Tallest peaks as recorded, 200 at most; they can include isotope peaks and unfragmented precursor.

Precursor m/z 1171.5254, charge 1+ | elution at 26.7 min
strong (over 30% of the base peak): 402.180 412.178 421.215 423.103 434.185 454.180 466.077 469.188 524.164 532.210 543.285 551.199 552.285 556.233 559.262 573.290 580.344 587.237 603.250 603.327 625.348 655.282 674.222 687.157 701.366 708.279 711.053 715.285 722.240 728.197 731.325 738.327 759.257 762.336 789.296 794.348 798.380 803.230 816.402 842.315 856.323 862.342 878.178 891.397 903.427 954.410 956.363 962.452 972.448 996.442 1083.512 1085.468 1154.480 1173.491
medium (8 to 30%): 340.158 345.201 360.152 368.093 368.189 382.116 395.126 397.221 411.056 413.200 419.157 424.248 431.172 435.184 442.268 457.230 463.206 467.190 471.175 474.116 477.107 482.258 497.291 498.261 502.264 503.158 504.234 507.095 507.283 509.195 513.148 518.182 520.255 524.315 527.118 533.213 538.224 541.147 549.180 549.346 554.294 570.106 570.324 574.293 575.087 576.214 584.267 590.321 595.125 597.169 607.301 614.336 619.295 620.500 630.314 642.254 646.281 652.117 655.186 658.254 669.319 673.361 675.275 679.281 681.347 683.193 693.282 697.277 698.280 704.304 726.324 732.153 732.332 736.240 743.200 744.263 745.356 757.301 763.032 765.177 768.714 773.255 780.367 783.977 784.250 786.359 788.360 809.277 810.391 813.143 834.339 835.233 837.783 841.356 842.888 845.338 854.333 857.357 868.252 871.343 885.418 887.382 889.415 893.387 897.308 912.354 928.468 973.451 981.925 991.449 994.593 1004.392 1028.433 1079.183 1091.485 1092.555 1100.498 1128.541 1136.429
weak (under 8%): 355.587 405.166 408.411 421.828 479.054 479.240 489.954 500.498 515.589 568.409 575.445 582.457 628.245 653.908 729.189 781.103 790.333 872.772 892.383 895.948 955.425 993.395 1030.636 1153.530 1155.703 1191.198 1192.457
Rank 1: AQVGTIMDSSY
Probability: 99%
PTMs: none
Chemical formula: C49H78N12O19S
Bonds covered: 7 of 10
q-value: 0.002
Protein match: BMP-2-inducible protein kinase (BMP2K, Q9NSY1)
Protein positions: 584-594
Species: Homo sapiens
Fragment assignments: 457.230 b5 | 471.175 y4 | 570.324 b6 | 697.277 y6-H2O | 698.280 y6-H2O 13C | 701.366 b7 | 715.285 y6 | 798.380 b8-H2O | 816.402 b8 | 885.418 b9-H2O | 903.427 b9 | 954.410 y9-H2O | 955.425 y9-H2O 13C | 972.448 y9 | 973.451 y9 13C | 1083.512 y10-NH3 | 1100.498 y10 | 1153.530 precursor-H2O | 1154.480 precursor-NH3

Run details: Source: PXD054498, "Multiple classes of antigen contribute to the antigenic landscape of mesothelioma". Source species: Homo sapiens. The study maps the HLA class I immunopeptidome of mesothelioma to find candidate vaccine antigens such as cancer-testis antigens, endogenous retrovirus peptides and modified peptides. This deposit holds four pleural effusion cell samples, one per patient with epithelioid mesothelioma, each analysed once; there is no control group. Experimental condition: material: pleural effusion cells; clinical group: epithelioid malignant pleural mesothelioma; extract: HLA class I peptides (W6/32 immunoprecipitation). Keep in mind that nobody digested this sample with a protease before measuring it. Tandem mass spectra were obtained on Bruker Daltonics timsTOF series.